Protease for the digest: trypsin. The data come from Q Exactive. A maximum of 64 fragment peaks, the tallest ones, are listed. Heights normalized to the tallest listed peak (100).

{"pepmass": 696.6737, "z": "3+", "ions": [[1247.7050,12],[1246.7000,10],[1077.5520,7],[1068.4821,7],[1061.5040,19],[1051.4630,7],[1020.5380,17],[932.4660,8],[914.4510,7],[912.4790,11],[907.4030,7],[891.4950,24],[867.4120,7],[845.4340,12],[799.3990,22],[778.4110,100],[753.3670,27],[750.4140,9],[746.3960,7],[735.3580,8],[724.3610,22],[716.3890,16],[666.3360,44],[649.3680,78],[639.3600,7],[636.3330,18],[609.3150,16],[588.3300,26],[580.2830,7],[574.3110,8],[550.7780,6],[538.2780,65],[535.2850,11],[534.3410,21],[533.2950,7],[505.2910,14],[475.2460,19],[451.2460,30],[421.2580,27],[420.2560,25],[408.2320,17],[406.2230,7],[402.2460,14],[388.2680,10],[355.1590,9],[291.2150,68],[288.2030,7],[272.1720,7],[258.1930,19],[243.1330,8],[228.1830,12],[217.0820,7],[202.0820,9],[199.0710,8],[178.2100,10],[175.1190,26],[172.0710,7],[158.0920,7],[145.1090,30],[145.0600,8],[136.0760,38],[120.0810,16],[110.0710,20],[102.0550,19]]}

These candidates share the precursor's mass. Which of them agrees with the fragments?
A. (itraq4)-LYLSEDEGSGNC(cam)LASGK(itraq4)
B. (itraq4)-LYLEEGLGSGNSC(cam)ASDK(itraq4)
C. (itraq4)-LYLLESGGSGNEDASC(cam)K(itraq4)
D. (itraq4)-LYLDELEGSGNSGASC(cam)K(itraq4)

D = (itraq4)-LYLDELEGSGNSGASC(cam)K(itraq4).

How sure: 99%
Peak assignments: y1 at 291.2150, y2 at 451.2460, y3 at 538.2780, y4 at 609.3150, y5 at 666.3360, y6 at 753.3670, y7 at 867.4120, y10 at 1068.4821, b1 at 258.1930, b2 at 421.2580, b3 at 534.3410, b4 at 649.3680, b5 at 778.4110, b6 at 891.4950, b7 at 1020.5380, b8 at 1077.5520, y6-H2O at 735.3580, y8-NH3 at 907.4030, y10-NH3 at 1051.4630, a5 at 750.4140, internal GS at 145.0600, internal GN at 172.0710, internal NS at 202.0820, internal EL at 243.1330, imm. E at 102.0550, imm. Y at 136.0760, whole tag at 145.1090